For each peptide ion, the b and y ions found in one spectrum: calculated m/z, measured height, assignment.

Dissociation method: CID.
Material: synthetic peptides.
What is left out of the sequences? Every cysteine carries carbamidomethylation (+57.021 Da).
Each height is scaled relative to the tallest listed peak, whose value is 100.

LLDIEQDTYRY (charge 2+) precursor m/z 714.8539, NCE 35
227.18 10 b2
338.18 14 y2
342.20 40 b3
359.16 1 y5²⁺
423.19 1 y6²⁺
455.29 10 b4
501.25 15 y3
544.26 2 y8²⁺
584.33 19 b5
602.29 30 y4
624.32 100 b10²⁺
658.31 6 y10²⁺
717.32 1 y5
827.41 12 b7
845.38 43 y6
928.46 7 b8
974.42 59 y7
1087.51 18 y8
1091.53 4 b9
1202.53 54 y9
1247.63 3 b10
1315.62 1 y10

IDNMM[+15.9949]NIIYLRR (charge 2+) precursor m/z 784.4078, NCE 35
229.12 1 b2
331.22 1 y2
343.16 1 b3
417.27 1 y6²⁺
444.30 1 y3
474.20 1 b4
474.29 1 y7²⁺
607.37 2 y4
613.33 2 y9²⁺
621.24 1 b5
670.35 100 y10²⁺
697.35 1 b11²⁺
720.45 3 y5
727.87 1 y11²⁺
735.28 2 b6
833.54 1 y6
848.36 1 b7
947.58 1 y7
961.45 1 b8
1094.61 1 y8
1124.51 1 b9
1225.65 1 y9
1237.60 1 b10
1339.70 1 y10
1393.70 3 b11
1454.72 1 y11

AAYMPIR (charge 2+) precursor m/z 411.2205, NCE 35
143.08 19 b2
175.12 2 y1
288.20 1 y2
306.14 30 b3
340.18 100 y5²⁺
375.70 3 y6²⁺
385.26 70 y3
437.19 25 b4
516.30 42 y4
534.24 1 b5
647.32 2 b6
679.36 88 y5
750.40 2 y6